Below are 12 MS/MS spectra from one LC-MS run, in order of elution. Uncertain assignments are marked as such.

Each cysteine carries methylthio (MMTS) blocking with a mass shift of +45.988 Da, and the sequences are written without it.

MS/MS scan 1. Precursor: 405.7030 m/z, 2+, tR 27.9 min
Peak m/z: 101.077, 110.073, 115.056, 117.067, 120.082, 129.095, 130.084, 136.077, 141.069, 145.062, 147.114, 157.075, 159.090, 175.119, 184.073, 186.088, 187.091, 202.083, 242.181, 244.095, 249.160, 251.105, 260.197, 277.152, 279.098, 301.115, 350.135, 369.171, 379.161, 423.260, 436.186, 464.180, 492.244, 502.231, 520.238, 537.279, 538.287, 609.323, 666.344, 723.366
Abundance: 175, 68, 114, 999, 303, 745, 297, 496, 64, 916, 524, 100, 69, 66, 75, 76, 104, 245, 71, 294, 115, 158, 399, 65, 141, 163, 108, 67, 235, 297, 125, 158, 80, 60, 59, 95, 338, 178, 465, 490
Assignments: 147.114 -> y1 +K; 260.197 -> y2 +L; 423.260 -> y3 +Y; 538.287 -> y4 +D; 609.323 -> y5 +A; 666.344 -> y6 +G; 723.366 -> y7 +G; 145.062 -> b2 +SG; 202.083 -> b3 +G; 130.084 -> y1-NH3; 184.073 -> b3-H2O; 117.067 -> a2; 186.088 -> internal-GGA; 244.095 -> internal-GAD; 251.105 -> internal-DY-CO; 279.098 -> internal-DY; 301.115 -> internal-GGAD; 350.135 -> internal-ADY; 136.077 -> Y immonium
First choice: SGGADYLK
Confidence in the match: firm
Calculated mass: 809.3919 Da
Matched intensity: 69%
Precursor neutral mass: 809.391 Da
Order not shown by the fragments: none

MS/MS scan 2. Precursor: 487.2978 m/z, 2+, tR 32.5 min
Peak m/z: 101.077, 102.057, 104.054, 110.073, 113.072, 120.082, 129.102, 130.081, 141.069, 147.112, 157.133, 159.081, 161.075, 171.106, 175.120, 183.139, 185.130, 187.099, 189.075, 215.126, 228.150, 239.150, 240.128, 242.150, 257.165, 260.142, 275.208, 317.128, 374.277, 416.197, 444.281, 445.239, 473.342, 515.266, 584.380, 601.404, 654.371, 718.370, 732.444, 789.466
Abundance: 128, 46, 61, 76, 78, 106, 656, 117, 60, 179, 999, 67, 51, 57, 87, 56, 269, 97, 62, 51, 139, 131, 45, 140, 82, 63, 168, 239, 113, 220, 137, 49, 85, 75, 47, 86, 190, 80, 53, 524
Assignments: 147.112 -> y1 +K; 275.208 -> y2 +K; 374.277 -> y3 +V; 473.342 -> y4 +V; 601.404 -> y5 +Q; 732.444 -> y6 +M; 789.466 -> y7 +G; 185.130 -> b2 +AL; 242.150 -> b3 +G; 129.102 -> y1-H2O; 584.380 -> y5-NH3; 157.133 -> a2; 317.128 -> internal-GMQ; 416.197 -> internal-GMQV; 104.054 -> M immonium
First choice: ALGMQVVKK
Confidence in the match: firm
Calculated mass: 972.5790 Da
Matched intensity: 64%
Precursor neutral mass: 972.581 Da
Order not shown by the fragments: A1-L2

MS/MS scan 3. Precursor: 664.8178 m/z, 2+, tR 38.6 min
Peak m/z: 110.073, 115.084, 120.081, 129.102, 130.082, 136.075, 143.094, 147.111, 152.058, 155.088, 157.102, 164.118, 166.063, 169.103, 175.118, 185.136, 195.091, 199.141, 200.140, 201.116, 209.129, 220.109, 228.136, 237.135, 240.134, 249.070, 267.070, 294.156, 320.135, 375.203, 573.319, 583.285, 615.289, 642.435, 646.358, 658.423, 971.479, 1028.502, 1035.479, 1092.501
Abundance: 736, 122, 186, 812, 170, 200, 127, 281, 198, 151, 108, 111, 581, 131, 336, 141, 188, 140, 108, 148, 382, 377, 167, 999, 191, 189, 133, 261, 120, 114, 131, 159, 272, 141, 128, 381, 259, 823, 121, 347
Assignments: 175.118 -> y1 +R; 573.319 -> y5; 1035.479 -> y9; 1092.501 -> y10 +G; 615.289 -> y11++ +H; 237.135 -> b2 +VH; 294.156 -> b3 +G; 971.479 -> y9-CH4SO; 1028.502 -> y10-CH4SO; 583.285 -> y11-CH4SO++; 110.073 -> H immonium
First choice: VHGPMM(+15.99)SPAVMR
Confidence in the match: tentative
Lower-ranked matches: VHGPM(+15.99)MSPAVMR, speculative
Precursor neutral mass: 1327.621 Da

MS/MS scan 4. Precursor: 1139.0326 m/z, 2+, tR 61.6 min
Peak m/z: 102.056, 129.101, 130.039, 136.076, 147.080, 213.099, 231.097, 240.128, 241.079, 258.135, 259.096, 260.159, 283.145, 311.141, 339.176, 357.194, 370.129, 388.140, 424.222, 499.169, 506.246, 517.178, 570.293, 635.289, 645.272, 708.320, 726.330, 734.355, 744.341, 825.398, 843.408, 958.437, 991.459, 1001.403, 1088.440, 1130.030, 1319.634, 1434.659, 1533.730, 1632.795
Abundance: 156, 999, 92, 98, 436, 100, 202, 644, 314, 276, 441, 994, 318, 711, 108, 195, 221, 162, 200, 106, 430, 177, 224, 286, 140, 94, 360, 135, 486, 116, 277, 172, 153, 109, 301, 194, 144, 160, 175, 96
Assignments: 506.246 -> y4; 635.289 -> y5 +E; 734.355 -> y6 +V; 991.459 -> y8 +EQ; 1319.634 -> y12; 1434.659 -> y13 +D; 1533.730 -> y14 +V; 1632.795 -> y15 +V; 259.096 -> b2 +EE; 388.140 -> b3 +E; 517.178 -> b4 +E; 645.272 -> b5 +K; 744.341 -> b6 +V; 843.408 -> b7 +V; 958.437 -> b8 +D; 241.079 -> b2-H2O; 370.129 -> b3-H2O; 499.169 -> b4-H2O; 726.330 -> b6-H2O; 825.398 -> b7-H2O; 102.056 -> a1; 231.097 -> a2; 1130.030 -> prec-H2O++
First choice: EEEEKVVDASAVEQVEKTEE
Confidence in the match: firm
Calculated mass: 2276.0543 Da
Matched intensity: 46%
Precursor neutral mass: 2276.051 Da
Order not shown by the fragments: A9-V12, E13-Q14, K17-E20

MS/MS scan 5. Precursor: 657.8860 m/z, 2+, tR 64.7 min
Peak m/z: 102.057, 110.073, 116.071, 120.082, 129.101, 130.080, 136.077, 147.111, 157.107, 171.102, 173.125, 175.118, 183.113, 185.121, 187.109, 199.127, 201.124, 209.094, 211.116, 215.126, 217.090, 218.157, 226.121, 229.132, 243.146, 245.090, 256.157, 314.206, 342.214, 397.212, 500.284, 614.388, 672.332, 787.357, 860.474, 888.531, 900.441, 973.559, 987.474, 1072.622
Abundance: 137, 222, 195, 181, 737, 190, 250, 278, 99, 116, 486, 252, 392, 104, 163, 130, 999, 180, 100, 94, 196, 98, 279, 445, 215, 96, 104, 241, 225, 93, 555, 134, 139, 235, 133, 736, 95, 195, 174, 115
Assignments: 147.111 -> y1 +K; 860.474 -> y8; 973.559 -> y9 +I; 1072.622 -> y10 +V; 243.146 -> b2 +NK; 342.214 -> b3 +V; 129.101 -> y1-H2O; 226.121 -> b2-NH3; 102.057 -> E immonium
First choice: NKVIGESLDLVK
Confidence in the match: good
Calculated mass: 1313.7555 Da
Matched intensity: 24%
Precursor neutral mass: 1313.757 Da
Order not shown by the fragments: N1-K2, G5-V11

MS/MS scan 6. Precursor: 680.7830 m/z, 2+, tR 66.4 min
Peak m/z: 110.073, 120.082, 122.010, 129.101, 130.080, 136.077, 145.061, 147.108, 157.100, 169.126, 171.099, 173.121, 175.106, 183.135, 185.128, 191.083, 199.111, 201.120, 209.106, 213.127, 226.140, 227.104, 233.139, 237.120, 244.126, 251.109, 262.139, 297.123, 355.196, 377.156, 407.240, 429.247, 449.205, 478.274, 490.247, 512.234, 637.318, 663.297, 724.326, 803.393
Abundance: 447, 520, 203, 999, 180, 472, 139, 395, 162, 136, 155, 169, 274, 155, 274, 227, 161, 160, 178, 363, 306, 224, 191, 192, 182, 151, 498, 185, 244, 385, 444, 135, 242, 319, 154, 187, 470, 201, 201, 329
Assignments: 237.120 -> y2 +FA; 449.205 -> y4 +PD; 803.393 -> y7 +PEK; 145.061 -> b2 +SG; 120.082 -> F immonium; 136.077 -> Y immonium
First choice: SGCTYPEKPDFA
Confidence in the match: good
Calculated mass: 1359.5475 Da
Matched intensity: 17%
Precursor neutral mass: 1359.551 Da
Order not shown by the fragments: S1-G2, C3-Y5, P6-K8, P9-D10, F11-A12

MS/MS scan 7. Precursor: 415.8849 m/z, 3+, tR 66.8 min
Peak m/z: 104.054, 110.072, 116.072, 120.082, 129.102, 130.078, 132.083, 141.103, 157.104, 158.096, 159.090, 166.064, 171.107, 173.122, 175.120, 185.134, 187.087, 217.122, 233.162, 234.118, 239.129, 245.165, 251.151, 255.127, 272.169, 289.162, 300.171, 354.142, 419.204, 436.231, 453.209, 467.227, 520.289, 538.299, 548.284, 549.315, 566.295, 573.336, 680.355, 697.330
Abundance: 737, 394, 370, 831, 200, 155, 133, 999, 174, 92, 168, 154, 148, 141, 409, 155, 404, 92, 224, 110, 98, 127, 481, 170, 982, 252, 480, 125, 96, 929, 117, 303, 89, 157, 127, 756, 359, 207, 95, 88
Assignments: 175.120 -> y1 +R; 289.162 -> y2 +N; 436.231 -> y3 +F; 549.315 -> y4 +L; 680.355 -> y5 +M; 251.151 -> b2 +IH; 467.227 -> b4 +TD; 234.118 -> b4++; 566.295 -> b5 +V; 697.330 -> b6 +M; 419.204 -> y3-NH3; 548.284 -> b5-H2O; 538.299 -> a5; 354.142 -> internal-HTD; 453.209 -> internal-HTDV; 104.054 -> M immonium; 110.072 -> H immonium; 120.082 -> F immonium
First choice: IHTDVMLFNR
Confidence in the match: firm
Calculated mass: 1244.6336 Da
Matched intensity: 52%
Precursor neutral mass: 1244.633 Da
Order not shown by the fragments: I1-H2, T3-D4

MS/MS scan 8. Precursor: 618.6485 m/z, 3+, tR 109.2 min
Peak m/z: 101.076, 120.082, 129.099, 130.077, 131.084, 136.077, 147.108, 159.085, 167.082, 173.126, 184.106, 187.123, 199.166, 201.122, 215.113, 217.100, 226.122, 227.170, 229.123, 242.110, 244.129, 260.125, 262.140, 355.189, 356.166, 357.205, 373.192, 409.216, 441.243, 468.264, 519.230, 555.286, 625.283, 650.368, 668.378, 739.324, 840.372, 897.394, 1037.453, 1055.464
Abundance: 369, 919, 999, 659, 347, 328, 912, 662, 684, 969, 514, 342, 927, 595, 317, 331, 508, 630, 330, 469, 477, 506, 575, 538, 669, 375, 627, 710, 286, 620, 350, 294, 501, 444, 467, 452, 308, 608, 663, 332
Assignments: 262.140 -> y2 +DK; 625.283 -> y5 +SEF; 739.324 -> y6 +N; 840.372 -> y7 +T; 897.394 -> y8 +G; 1055.464 -> y10 +GT; 373.192 -> b3 +QML; 244.129 -> y2-H2O; 1037.453 -> y10-H2O; 519.230 -> y10-H2O++; 356.166 -> b3-NH3; 468.264 -> b4-H2O; 668.378 -> b6-H2O; 260.125 -> internal-TGT; 120.082 -> F immonium
First choice: QMLLLSLGTGTNSEFDK
Confidence in the match: firm
Calculated mass: 1852.9241 Da
Matched intensity: 37%
Precursor neutral mass: 1852.924 Da
Order not shown by the fragments: Q1-L3, L4-L7, G8-T9, S13-F15, D16-K17

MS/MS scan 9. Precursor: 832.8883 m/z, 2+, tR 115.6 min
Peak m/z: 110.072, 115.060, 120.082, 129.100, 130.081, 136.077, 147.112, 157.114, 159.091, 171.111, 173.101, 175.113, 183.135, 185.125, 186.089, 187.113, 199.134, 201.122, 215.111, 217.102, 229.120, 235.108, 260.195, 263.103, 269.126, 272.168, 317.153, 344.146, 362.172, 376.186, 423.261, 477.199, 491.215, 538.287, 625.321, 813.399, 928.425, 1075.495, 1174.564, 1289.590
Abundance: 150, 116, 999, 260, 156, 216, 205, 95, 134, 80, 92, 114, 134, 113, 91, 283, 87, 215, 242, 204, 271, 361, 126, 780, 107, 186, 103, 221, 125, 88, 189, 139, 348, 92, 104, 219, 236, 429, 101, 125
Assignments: 147.112 -> y1 +K; 260.195 -> y2 +L; 423.261 -> y3 +Y; 538.287 -> y4 +D; 625.321 -> y5 +S; 813.399 -> y7 +ST; 928.425 -> y8 +D; 1075.495 -> y9 +F; 1174.564 -> y10 +V; 1289.590 -> y11 +D; 263.103 -> b2 +FD; 376.186 -> b3 +I; 491.215 -> b4 +D; 235.108 -> a2; 201.122 -> internal-DI-CO; 229.120 -> internal-DI; 344.146 -> internal-DID; 362.172 -> internal-DVF; 477.199 -> internal-DVFD; 120.082 -> F immonium; 136.077 -> Y immonium
First choice: FDIDVFDSTSDYLK
Confidence in the match: firm
Calculated mass: 1663.7617 Da
Matched intensity: 67%
Precursor neutral mass: 1663.762 Da
Order not shown by the fragments: F1-D2, S8-T9

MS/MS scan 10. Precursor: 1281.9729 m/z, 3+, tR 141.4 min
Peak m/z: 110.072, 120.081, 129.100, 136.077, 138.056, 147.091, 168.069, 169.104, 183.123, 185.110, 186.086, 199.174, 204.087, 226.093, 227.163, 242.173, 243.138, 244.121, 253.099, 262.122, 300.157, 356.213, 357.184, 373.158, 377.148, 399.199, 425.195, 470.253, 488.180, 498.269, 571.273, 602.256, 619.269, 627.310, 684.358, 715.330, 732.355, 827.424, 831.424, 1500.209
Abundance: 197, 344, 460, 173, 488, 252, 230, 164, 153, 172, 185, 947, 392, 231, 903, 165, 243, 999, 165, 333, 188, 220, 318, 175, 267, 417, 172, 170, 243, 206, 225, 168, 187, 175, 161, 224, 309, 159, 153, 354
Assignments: 399.199 -> y3 +HDK; 498.269 -> y4 +V; 627.310 -> y5 +E; 827.424 -> y7 +TV; 356.213 -> b3 +ILE; 470.253 -> b4 +N; 732.355 -> b6 +FD; 129.100 -> y1-H2O; 715.330 -> b6-NH3; 300.157 -> internal-VAE; 571.273 -> internal-PSSVAE; 110.072 -> H immonium; 120.081 -> F immonium
First choice: ILENFDLPSSVAELFIKPEISVDDDTETVEVHDK
Confidence in the match: tentative
Precursor neutral mass: 3842.897 Da

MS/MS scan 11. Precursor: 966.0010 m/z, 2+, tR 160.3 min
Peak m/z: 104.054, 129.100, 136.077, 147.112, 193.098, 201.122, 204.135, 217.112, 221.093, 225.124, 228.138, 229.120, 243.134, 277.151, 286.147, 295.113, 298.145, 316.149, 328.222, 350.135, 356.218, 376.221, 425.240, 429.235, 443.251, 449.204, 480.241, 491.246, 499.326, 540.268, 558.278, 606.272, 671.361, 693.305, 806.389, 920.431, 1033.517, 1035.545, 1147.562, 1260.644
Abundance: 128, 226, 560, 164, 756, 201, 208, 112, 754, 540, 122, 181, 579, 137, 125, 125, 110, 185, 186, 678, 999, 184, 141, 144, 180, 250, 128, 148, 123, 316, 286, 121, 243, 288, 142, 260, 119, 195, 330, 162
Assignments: 147.112 -> y1 +K; 376.221 -> y3 +TQ; 491.246 -> y4 +D; 606.272 -> y5 +D; 693.305 -> y6 +S; 806.389 -> y7 +L; 920.431 -> y8 +N; 1033.517 -> y9 +L; 1147.562 -> y10 +N; 1260.644 -> y11 +I; 243.134 -> b2 +(+42.01)-SL; 356.218 -> b3 +L; 443.251 -> b4 +S; 558.278 -> b5 +D; 671.361 -> b6 +L; 225.124 -> b2-H2O; 425.240 -> b4-H2O; 540.268 -> b5-H2O; 328.222 -> a3; 201.122 -> internal-LS; 229.120 -> internal-DL; 316.149 -> internal-LSD; 429.235 -> internal-LLSD
First choice: (+42.01)-SLLSDLINLNLSDDTQK
Confidence in the match: firm
Calculated mass: 1929.9895 Da
Matched intensity: 56%
Precursor neutral mass: 1929.987 Da
Order not shown by the fragments: S1-L2, T15-Q16

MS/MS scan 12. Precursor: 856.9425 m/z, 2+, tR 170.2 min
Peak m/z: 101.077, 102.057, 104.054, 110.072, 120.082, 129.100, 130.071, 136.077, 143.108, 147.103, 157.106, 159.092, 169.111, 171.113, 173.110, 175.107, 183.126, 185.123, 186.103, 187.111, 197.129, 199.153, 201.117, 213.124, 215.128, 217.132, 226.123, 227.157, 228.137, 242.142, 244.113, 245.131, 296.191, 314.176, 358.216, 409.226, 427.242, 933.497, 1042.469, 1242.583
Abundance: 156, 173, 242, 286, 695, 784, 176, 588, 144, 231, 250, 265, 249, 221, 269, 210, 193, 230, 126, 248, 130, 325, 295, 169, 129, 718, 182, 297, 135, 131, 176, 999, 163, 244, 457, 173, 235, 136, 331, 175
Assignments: 1042.469 -> y10; 1242.583 -> y12 +SL; 245.131 -> b2 +ML; 358.216 -> b3 +L; 104.054 -> M immonium; 120.082 -> F immonium
First choice: MLLLSLGTGTTSEFDK
Confidence in the match: good
Calculated mass: 1711.8702 Da
Matched intensity: 26%
Precursor neutral mass: 1711.870 Da
Order not shown by the fragments: M1-L2, S5-L6, G7-K16

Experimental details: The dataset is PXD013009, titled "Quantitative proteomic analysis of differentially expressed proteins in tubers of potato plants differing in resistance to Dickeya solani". Species of origin: Solanum tuberosum. The study compares tuber proteomes of potato cultivars and diploid Solanum hybrid clones that are highly resistant or susceptible to the soft-rot bacterium Dickeya solani. Tubers were wounded and inoculated with bacteria, mock-inoculated with water, or left intact, and sampled 8 hours later for label-free proteomics. Recorded for this sample: material: tuber tissue. Proteins were cut into peptides with trypsin. Spectra were acquired on Q Exactive.